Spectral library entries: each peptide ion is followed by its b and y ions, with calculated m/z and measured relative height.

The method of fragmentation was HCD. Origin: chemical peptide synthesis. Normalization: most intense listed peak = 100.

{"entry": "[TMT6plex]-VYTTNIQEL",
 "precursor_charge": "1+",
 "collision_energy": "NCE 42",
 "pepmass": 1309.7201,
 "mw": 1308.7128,
 "mzs": [132.1019,329.2386,492.3019,593.3496,694.3973,808.4402,921.5243],
 "intensities": [2,100,54,30,16,20,2],
 "assignment": ["y1","b1","b2","b3","b4","b5","b6"]}

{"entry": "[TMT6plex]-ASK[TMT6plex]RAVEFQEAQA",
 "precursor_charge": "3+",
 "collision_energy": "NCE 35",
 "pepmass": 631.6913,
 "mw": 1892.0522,
 "mzs": [218.1135,289.1506,301.2073,451.3028,486.8214,600.8769,674.4111,738.4404,802.9617,838.4802,902.5095],
 "intensities": [18,3,1,3,1,21,13,35,100,41,3],
 "assignment": ["y2","y3","b1","b4++","b5++","b7++","b8++","b9++","b10++","b11++","b12++"]}

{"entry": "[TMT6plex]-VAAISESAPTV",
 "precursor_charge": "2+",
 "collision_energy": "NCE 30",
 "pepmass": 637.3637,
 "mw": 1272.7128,
 "mzs": [219.1339,316.1867,329.2386,387.2238,400.2757,471.3128,584.3969,671.4290,800.4716,887.5035,958.5406],
 "intensities": [14,100,5,4,4,10,27,10,14,33,48],
 "assignment": ["y2","y3","b1","y4","b2","b3","b4","b5","b6","b7","b8"]}

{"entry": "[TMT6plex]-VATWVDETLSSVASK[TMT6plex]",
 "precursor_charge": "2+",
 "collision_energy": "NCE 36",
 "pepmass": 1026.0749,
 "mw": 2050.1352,
 "mzs": [329.2386,376.2757,400.2757,463.3078,501.3234,534.3448,633.4133,687.4027,720.4453,786.4711,807.4774,901.4981,920.5614,1021.6091,1030.5406,1131.5884,1150.6517,1244.6724,1265.6786,1331.7045,1364.7471,1418.7365,1517.8049,1550.8263,1588.8420,1651.8740,1722.9111],
 "intensities": [94,58,84,72,100,85,32,74,38,58,65,94,32,37,39,37,62,20,68,18,51,9,8,26,12,24,32],
 "assignment": ["b1","y1","b2","y2","b3","y3","y4","b4","y5","b5","y6","b6","y7","y8","b7","b8","y9","b9","y10","b10","y11","b11","b12","y12","b13","y13","y14"]}

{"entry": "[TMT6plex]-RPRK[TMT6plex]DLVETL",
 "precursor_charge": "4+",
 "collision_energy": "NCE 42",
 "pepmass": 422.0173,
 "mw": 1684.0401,
 "mzs": [132.1019,193.6393,233.1496,320.2162,332.8992,371.2415,386.2713,408.9362,441.9590,484.9732,556.3586,612.9007,650.3953],
 "intensities": [33,2,10,7,8,100,5,28,11,13,5,3,2],
 "assignment": ["y1","b1++","y2","b3++","b4+++","b5+++","b1","b6+++","b7+++","b8+++","b5++","b6++","y9++"]}

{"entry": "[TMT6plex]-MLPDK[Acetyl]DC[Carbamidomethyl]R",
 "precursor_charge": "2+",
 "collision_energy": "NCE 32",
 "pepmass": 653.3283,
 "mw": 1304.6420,
 "mzs": [175.1190,335.1496,361.2107,428.7436,450.1765,474.2948,571.3475,620.2820,686.3745,735.3090,832.3618,856.4800,945.4459,971.5070],
 "intensities": [7,100,30,1,1,45,1,31,30,2,24,4,12,46],
 "assignment": ["y1","y2","b1","b5++","y3","b2","b3","y4","b4","y5","y6","b5","y7","b6"]}

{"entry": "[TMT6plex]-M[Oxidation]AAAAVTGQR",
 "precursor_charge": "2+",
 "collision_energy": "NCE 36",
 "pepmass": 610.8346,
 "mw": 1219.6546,
 "mzs": [175.1190,360.1990,377.2056,461.2467,519.2798,560.3151,590.3170,631.3522,661.3541,702.3893,760.4225,773.4265,844.4636,861.4702,918.4916,1046.5502],
 "intensities": [45,15,15,8,8,9,14,16,25,28,16,46,100,6,3,3],
 "assignment": ["y1","y3","b1","y4","b3","y5","b4","y6","b5","y7","b6","y8","y9","b7","b8","b9"]}

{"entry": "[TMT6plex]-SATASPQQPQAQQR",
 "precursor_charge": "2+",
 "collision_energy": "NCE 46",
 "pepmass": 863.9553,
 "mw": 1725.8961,
 "mzs": [175.1190,303.1775,317.2022,388.2393,431.2361,489.2870,502.2732,560.3242,630.3318,647.3562,727.3846,872.4675,1000.5261,1080.5544,1167.5865,1238.6237],
 "intensities": [65,18,78,73,11,100,19,77,7,96,55,29,11,30,10,7],
 "assignment": ["y1","y2","b1","b2","y3","b3","y4","b4","y5","b5","y6","b7","b8","y9","y10","y11"]}

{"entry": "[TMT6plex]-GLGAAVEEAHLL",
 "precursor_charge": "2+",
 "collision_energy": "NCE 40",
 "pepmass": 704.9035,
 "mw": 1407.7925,
 "mzs": [245.1860,287.1917,382.2449,400.2757,453.2820,457.2972,528.3343,582.8141,599.3714,698.4398,827.4824,956.5250,1009.5313,1027.5621],
 "intensities": [3,9,11,15,2,11,40,4,100,60,52,66,2,44],
 "assignment": ["y2","b1","y3","b2","y4","b3","b4","b10++","b5","b6","b7","b8","y10","b9"]}

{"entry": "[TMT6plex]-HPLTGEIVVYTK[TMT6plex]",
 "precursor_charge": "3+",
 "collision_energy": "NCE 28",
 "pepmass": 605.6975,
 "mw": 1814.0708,
 "mzs": [289.1866,320.6970,339.7104,367.2291,368.2212,370.2312,376.2757,432.7425,476.3075,477.3234,489.2845,538.8187,577.3660,640.3867,678.4136,720.4084,735.4351,739.4551,838.5236,864.4777,977.5618,1076.6301,1175.6986],
 "intensities": [1,2,3,10,4,1,32,91,2,45,100,53,6,70,3,1,1,35,10,18,10,7,2],
 "assignment": ["b3++","y3++","b4++","b1","b5++","y4++","y1","b6++","y6++","y2","b7++","b8++","b3","y3","b4","b11++","b5","y4","y5","b6","b7","b8","b9"]}

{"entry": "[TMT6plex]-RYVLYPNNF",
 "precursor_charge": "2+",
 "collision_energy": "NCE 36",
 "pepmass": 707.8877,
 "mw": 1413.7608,
 "mzs": [166.0863,280.1292,381.2472,386.2713,394.1721,462.7789,491.2249,511.3052,549.3347,568.3267,625.3481,648.4031,654.2882,761.4871,924.5505,1021.6032,1135.6461,1249.6891],
 "intensities": [11,10,33,17,4,66,25,32,11,54,24,35,5,73,100,3,25,4],
 "assignment": ["y1","y2","b4++","b1","y3","b5++","y4","b6++","b2","b7++","b8++","b3","y5","b4","b5","b6","b7","b8"]}

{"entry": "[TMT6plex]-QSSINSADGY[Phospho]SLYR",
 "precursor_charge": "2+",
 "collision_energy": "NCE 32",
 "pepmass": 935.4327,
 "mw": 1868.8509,
 "mzs": [175.1190,338.1823,358.2288,445.2608,451.2664,532.2928,538.2984,645.3769,759.4199,838.3495,846.4518,953.3765,1024.4136,1032.5159,1089.5374,1111.4456,1225.4885,1332.5670,1338.5726,1419.5991,1425.6046,1512.6366,1532.6831],
 "intensities": [42,14,49,20,6,22,4,21,22,100,12,9,10,78,5,14,14,4,6,4,12,20,5],
 "assignment": ["y1","y2","b1","b2","y3","b3","y4","b4","b5","y6","b6","y7","y8","b8","b9","y9","y10","b10","y11","b11","y12","y13","b12"]}

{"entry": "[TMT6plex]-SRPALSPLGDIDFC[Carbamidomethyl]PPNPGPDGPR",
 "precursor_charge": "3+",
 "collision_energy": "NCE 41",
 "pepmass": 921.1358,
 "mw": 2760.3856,
 "mzs": [165.1002,175.1190,272.1717,317.2022,321.2003,329.1932,348.1772,377.7423,421.2583,444.2201,453.7250,469.7847,473.3033,502.2514,526.3267,541.2729,554.8375,598.2944,612.3509,641.3932,668.8929,695.3471,726.4064,754.4773,799.9406,809.3900,841.5093,906.4428,1003.4955,1051.6461,1108.6676,1163.5262,1223.6946,1310.5946,1425.6216,1451.8055],
 "intensities": [3,14,4,3,2,100,4,3,6,1,1,7,8,6,6,5,6,6,62,2,4,28,34,3,2,5,6,15,22,2,1,3,14,2,1,7],
 "assignment": ["y3++","y1","y2","b1","b4++","y3","y7++","b5++","b6++","y4","y9++","b7++","b2","y10++","b8++","y5","b9++","y6","b10++","b4","b11++","y7","b12++","b5","b13++","y8","b6","y9","y10","b8","b9","y11","b10","y12","y13","b12"]}

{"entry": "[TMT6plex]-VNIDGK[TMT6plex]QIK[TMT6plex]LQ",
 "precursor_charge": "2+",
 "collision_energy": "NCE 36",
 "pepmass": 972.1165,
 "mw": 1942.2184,
 "mzs": [329.2386,443.2816,543.3396,556.3656,607.3689,617.4184,636.9238,663.9109,671.3926,694.4373,730.5024,808.0008,842.5399,858.5610,899.0819,1085.6719,1213.7305,1272.8403,1326.8146,1387.8673,1500.9514,1614.9943],
 "intensities": [31,31,6,9,6,29,94,9,77,7,13,11,100,13,42,13,20,43,15,13,5,11],
 "assignment": ["b1","b2","b6++","b3","b7++","y3","y7++","b8++","b4","y8++","y4","y10++","b9++","y5","b10++","b6","b7","y7","b8","y8","y9","y10"]}